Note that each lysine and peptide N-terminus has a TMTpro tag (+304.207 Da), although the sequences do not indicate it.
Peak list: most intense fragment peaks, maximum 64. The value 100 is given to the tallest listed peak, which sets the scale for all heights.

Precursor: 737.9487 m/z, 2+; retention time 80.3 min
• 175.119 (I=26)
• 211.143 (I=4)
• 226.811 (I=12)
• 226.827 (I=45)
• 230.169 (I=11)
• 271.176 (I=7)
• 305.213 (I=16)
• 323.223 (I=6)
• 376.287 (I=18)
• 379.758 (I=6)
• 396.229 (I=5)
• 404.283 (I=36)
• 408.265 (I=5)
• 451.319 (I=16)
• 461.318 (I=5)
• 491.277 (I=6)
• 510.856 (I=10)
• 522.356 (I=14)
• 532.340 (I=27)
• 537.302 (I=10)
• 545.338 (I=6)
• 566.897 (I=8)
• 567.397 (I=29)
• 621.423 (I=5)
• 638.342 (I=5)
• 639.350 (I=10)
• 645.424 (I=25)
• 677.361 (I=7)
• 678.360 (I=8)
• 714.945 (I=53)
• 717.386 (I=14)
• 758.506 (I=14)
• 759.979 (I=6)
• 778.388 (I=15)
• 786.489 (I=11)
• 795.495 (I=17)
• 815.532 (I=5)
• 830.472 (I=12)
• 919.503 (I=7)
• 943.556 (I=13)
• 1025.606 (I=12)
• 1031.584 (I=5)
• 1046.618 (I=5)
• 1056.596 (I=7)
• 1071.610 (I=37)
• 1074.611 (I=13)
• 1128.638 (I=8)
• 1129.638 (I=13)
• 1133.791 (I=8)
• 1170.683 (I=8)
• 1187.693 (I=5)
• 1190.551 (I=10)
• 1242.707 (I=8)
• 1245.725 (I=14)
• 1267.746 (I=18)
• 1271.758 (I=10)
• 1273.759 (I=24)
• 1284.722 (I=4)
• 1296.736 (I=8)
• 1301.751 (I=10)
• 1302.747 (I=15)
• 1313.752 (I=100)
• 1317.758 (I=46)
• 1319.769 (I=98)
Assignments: 175.119 -> y1; 271.176 -> y2-NH3; 305.213 -> tag ion; 376.287 -> a1; 404.283 -> b1; 532.340 -> b2; 545.338 -> y5; 645.424 -> b3; 717.386 -> y7; 758.506 -> b4; 815.532 -> b5; 830.472 -> y8; 943.556 -> y9; 1046.618 -> a8; 1056.596 -> b8-H2O; 1071.610 -> y10; 1074.611 -> b8; 1187.693 -> b9
Proposed peptides:
- VQLLGS[Formyl]GSILR (80%)
- VQLLGSGS[Formyl]ILR (5%)

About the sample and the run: The digestion used trypsin. Recorded on Orbitrap Fusion Lumos.